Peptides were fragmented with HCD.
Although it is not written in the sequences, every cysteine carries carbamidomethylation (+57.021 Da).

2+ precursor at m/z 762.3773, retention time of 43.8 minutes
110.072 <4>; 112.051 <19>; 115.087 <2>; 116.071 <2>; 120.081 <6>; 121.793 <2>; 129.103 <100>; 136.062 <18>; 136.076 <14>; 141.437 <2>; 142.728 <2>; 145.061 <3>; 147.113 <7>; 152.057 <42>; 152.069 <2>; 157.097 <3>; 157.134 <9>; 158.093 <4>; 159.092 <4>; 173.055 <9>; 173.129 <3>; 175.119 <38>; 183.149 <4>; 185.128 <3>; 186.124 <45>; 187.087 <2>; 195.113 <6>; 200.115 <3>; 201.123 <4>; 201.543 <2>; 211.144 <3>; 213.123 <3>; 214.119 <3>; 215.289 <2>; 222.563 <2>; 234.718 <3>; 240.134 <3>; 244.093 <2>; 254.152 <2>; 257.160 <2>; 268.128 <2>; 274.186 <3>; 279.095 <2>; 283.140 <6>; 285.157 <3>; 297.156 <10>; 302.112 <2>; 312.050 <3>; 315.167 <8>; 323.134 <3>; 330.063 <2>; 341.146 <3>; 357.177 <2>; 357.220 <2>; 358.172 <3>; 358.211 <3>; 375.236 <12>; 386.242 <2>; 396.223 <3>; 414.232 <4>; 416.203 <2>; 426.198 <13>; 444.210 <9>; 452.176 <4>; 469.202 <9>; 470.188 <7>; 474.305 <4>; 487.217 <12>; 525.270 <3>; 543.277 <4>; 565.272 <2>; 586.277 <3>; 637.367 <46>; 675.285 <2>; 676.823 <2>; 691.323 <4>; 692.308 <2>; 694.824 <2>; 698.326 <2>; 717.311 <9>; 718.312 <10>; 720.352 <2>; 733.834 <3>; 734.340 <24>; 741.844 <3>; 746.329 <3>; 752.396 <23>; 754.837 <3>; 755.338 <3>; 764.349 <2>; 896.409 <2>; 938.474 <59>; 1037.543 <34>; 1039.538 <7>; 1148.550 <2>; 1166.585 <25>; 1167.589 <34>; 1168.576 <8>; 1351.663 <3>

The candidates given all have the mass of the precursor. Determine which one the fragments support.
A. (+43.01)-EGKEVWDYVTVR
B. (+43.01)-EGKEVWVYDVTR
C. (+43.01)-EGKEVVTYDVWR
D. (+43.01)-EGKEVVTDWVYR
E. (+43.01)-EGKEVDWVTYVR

A
Matched b and y fragment ions: 13 for A, 10 for B, 8 for C, 8 for D and 10 for E.

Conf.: very strong
Peak assignments: 136.076: imm(Y), 145.061: a1, 158.093: y1-NH3, 159.092: imm(W), 173.055: b1, 175.119: y1, 257.160: y2-NH3, 274.186: y2, 297.156: GKE-H2O internal, 315.167: GKE internal, 341.146: b3-NH3, 358.172: b3, 358.211: y3-NH3, 375.236: y3, 414.232: GKEV internal, 469.202: b4-H2O, 470.188: b4-NH3, 474.305: y4, 487.217: b4, 586.277: b5, 637.367: y5, 752.396: y6, 755.338: b6-NH3, 938.474: y7, 1037.543: y8, 1166.585: y9, 1167.589: y9 iso1